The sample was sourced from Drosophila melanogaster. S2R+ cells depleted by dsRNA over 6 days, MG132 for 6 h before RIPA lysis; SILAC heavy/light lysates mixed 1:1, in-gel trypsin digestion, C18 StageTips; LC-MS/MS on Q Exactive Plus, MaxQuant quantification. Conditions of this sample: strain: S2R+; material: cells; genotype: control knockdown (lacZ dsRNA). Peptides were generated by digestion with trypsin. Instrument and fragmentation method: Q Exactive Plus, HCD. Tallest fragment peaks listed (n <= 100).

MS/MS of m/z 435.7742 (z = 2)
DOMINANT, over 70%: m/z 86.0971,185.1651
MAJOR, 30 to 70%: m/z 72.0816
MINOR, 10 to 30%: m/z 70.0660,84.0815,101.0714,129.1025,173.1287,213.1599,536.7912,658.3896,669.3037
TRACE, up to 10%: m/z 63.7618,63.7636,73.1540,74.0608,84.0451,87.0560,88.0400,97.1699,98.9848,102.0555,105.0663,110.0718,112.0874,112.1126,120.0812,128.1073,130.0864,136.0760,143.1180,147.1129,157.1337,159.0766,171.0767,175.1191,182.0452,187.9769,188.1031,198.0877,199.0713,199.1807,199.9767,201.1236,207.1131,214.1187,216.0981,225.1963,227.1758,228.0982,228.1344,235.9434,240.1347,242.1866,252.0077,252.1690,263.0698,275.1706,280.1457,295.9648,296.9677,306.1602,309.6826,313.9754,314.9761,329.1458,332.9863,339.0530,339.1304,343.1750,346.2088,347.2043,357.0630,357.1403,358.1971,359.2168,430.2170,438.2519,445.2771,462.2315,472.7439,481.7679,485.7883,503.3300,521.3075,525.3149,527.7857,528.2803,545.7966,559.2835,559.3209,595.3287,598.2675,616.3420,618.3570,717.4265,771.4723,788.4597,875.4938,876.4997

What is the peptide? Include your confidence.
{"VIVNVAGAK": 0.99}

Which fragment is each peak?
72.0816 Imm-V | 84.0815 Imm-K-NH3 | 86.0971 Imm-L/I | 87.0560 Imm-N | 129.1025 y1-H2O | 130.0864 y1-NH3 | 147.1129 y1 | 185.1651 a2 | 201.1236 y2-NH3 | 213.1599 b2 | 214.1187 int VN | 228.1344 int VAG | 275.1706 y3 | 346.2088 y4 | 445.2771 y5 | 559.3209 y6 | 658.3896 y7 | 771.4723 y8

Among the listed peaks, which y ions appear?
y1, y3, y4, y5, y6, y7 and y8.

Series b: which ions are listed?
b2.

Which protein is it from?
Bifunctional glutamate/proline--tRNA ligase (GluProRS, P28668), residues 522 to 530.

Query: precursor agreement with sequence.
Calc. m/z 435.7740, error +0.5 ppm.